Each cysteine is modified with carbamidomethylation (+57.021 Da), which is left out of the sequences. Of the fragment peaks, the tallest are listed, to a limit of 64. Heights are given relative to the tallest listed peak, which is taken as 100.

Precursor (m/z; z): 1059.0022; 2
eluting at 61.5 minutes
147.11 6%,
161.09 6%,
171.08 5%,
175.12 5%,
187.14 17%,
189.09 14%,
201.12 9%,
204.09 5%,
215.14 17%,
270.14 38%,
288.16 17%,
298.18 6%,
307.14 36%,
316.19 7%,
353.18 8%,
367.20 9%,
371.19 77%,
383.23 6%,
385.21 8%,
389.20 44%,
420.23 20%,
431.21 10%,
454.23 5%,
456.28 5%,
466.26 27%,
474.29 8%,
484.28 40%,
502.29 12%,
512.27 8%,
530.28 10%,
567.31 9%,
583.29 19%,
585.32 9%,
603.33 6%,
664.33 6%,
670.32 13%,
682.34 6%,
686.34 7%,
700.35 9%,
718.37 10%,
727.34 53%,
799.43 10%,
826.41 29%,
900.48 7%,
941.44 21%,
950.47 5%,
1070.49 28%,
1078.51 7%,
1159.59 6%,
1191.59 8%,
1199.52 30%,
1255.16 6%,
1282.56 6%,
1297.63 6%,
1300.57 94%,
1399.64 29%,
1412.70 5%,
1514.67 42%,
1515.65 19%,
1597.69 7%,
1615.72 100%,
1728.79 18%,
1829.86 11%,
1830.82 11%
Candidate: TSVTITDVTEEDVGSYLCK
P(correct): 99%
Mods: only the fixed ones | Elemental formula: C89H145N21O36S | Calculated monoisotopic mass: 2115.9882 Da | Species: Psylliodes chrysocephalus | Observed mass: 2115.990 Da | Order not fixed by the main ion series: T1-S2
Peak assignments:
mz,ion
147.11,y1
161.09,a2
171.08,b2-H2O
187.14,internal TI-CO
189.09,b2
201.12,internal VT
215.14,internal TI
270.14,b3-H2O
288.16,b3
298.18,internal TIT-H2O
307.14,y2
316.19,internal TIT
371.19,b4-H2O
389.20,b4
420.23,y3
431.21,internal TITD
474.29,a5
484.28,b5-H2O
502.29,b5
583.29,y4
603.33,b6
670.32,y5
700.35,b7-H2O
718.37,b7
727.34,y6
799.43,b8-H2O
826.41,y7
900.48,b9-H2O
941.44,y8
1070.49,y9
1199.52,y10
1282.56,y11-H2O
1300.57,y11
1399.64,y12
1514.67,y13
1597.69,y14-H2O
1615.72,y14
1728.79,y15
1829.86,y16

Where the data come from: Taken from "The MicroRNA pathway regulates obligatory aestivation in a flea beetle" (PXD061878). Sample species: Psylliodes chrysocephalus. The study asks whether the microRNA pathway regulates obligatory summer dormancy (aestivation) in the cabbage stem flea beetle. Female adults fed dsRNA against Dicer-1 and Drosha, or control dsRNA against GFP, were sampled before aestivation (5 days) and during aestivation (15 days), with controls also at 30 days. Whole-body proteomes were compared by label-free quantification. Conditions of this sample: material: whole body, adult females (pool of 4). Peptides were generated by digestion with trypsin. Instrument: Q Exactive; fragmentation: HCD.